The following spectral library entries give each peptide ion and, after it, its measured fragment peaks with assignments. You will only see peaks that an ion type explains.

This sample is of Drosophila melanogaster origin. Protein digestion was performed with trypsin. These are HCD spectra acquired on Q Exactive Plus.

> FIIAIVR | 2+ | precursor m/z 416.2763
(72.082, 129) <imm. V>
(86.097, 999) <imm. L/I>
(112.087, 30) <imm. R-NH3>
(120.081, 669) <imm. F>
(157.134, 56) <IA-CO internal>
(158.092, 31) <y1-NH3>
(175.119, 190) <y1>
(185.129, 65) <IA internal>
(199.180, 60) <II-CO internal>
(227.175, 34) <II internal>
(233.165, 802) <a2>
(257.161, 38) <y2-NH3>
(261.160, 249) <b2>
(298.212, 42) <IIA internal>
(387.271, 87) <y3>
(458.309, 308) <y4>
(571.393, 839) <y5>
(684.477, 57) <y6>
Estimated probability: 99%

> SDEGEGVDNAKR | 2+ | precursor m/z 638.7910
(102.055, 204) <imm. E>
(175.072, 162) <a2>
(175.119, 301) <y1>
(187.072, 115) <EG internal>
(203.066, 575) <b2>
(245.078, 52) <DE internal>
(303.213, 82) <y2>
(314.097, 54) <b3-H2O>
(332.109, 208) <b3>
(371.120, 69) <b4-H2O>
(380.210, 77) <y7++>
(389.131, 93) <b4>
(444.731, 81) <y8++>
(473.242, 369) <y9++>
(488.294, 267) <y4>
(490.179, 58) <a5>
(500.162, 80) <b5-H2O>
(518.174, 85) <b5>
(528.757, 453) <y10-H2O++>
(537.763, 521) <y10++>
(575.192, 66) <b6>
(595.276, 168) <y11++>
(603.322, 550) <y5>
(629.786, 342) <p-H2O++>
(702.391, 78) <y6>
(742.385, 58) <y7-NH3>
(759.411, 999) <y7>
(888.453, 173) <y8>
(945.473, 561) <y9>
(1074.515, 118) <y10>
Estimated probability: 99%

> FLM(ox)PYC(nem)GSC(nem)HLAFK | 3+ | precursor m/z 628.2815
(130.087, 264) <y1-NH3>
(136.076, 336) <imm. Y>
(147.113, 416) <y1>
(233.165, 999) <a2>
(261.160, 512) <b2>
(294.181, 381) <y2>
(344.197, 181) <b3-CH4SO>
(365.219, 254) <y3>
(408.195, 266) <b3>
(606.948, 112) <p-CH4SO+++>
(607.283, 148) <p-CH4SO+++ 13C>
(608.268, 162) <y9++>
(689.799, 222) <y10++>
(738.326, 926) <y11++>
(779.844, 273) <y12-CH4SO++>
(811.844, 283) <y12++>
(987.467, 267) <y8>
(1215.530, 574) <y9>
(1378.591, 204) <y10>
Estimated probability: 99%

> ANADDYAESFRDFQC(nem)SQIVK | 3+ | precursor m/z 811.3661
(169.061, 344) <b2-NH3>
(186.088, 999) <b2>
(235.108, 39) <YA internal>
(240.098, 122) <b3-NH3>
(246.181, 173) <y2>
(257.125, 172) <b3>
(302.099, 78) <ADD internal>
(355.125, 136) <b4-NH3>
(359.265, 63) <y3>
(372.152, 57) <b4>
(470.152, 143) <b5-NH3>
(633.215, 55) <b6-NH3>
(674.838, 39) <y10++>
(748.370, 87) <y11++>
(791.888, 271) <y12++>
(802.417, 86) <y6>
(847.407, 42) <y13-H2O++>
(856.409, 387) <y13++>
(891.927, 938) <y14++>
(930.468, 48) <y7>
(964.453, 40) <y15-H2O++>
(973.459, 639) <y15++>
(1021.968, 50) <y16-H2O++>
(1030.973, 702) <y16++>
(1079.484, 43) <y17-H2O++>
(1088.486, 727) <y17++>
(1114.998, 61) <y18-H2O++>
(1124.004, 927) <y18++>
(1172.508, 37) <y19-NH3++>
(1181.028, 49) <y19++>
(1348.673, 57) <y10>
Estimated probability: 99%

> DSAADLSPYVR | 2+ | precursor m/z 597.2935
(86.097, 667) <imm. L/I>
(136.076, 110) <imm. Y>
(175.072, 205) <a2>
(175.119, 115) <y1>
(185.056, 425) <b2-H2O>
(203.066, 249) <b2>
(256.093, 757) <b3-H2O>
(258.109, 245) <AAD internal>
(274.103, 488) <b3>
(316.151, 105) <DLS internal>
(345.140, 164) <b4>
(442.156, 98) <b5-H2O>
(460.167, 118) <b5>
(534.304, 581) <y4>
(621.336, 999) <y5>
(734.421, 519) <y6>
(849.445, 711) <y7>
(920.484, 528) <y8>
(991.515, 151) <y9>
Estimated probability: 99%